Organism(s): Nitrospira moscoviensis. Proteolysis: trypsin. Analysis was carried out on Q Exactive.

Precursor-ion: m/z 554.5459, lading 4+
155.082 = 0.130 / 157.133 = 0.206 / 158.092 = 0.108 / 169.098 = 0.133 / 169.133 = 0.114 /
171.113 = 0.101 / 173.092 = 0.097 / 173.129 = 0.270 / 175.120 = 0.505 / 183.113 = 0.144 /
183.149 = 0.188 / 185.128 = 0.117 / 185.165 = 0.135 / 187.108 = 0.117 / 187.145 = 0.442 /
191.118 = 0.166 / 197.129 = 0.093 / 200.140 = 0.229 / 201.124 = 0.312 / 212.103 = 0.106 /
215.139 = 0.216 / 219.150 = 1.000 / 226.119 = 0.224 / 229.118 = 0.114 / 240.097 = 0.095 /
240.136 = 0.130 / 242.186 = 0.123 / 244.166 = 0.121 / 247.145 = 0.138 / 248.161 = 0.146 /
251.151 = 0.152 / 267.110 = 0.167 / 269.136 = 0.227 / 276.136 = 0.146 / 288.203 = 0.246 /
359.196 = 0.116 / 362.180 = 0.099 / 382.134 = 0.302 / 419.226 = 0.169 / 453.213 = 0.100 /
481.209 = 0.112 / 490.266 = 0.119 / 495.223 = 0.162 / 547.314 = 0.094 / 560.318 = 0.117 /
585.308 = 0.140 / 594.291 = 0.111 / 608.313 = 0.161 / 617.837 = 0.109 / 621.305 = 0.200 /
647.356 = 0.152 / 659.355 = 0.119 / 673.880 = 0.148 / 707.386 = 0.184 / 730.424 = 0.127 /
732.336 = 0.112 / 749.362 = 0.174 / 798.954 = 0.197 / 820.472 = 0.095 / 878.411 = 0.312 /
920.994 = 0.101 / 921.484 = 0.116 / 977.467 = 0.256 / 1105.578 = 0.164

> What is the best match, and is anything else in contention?
* GAFVDEHLLKKVEQMNQTK [0.99]

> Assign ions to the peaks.
y_2 at 248.161, b_3 at 276.136, y_3-NH3 at 359.196, int. VDEH at 481.209, y_4 at 490.266, int. DEHL at 495.223, y_5 at 621.305, y_16^3 at 647.356, y_11^2 at 673.880, y_12^2 at 730.424, y_6-NH3 at 732.336, y_6 at 749.362, y_13^2 at 798.954, y_7 at 878.411, y_15^2 at 920.994, y_8 at 977.467, y_9 at 1105.578

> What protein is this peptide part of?
Small ribosomal subunit protein uS19 (rpsS, A0A0K2G9L0), residues 8 to 26.

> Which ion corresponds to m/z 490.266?
It is y_4 at m/z 490.266: the last 4 residues (NQTK), charge 1+.

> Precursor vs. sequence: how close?
The calculated m/z equals 554.5439; accordingly, the error equals +3.5 ppm.

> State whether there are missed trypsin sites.
The peptide has 2, after K10 and K11.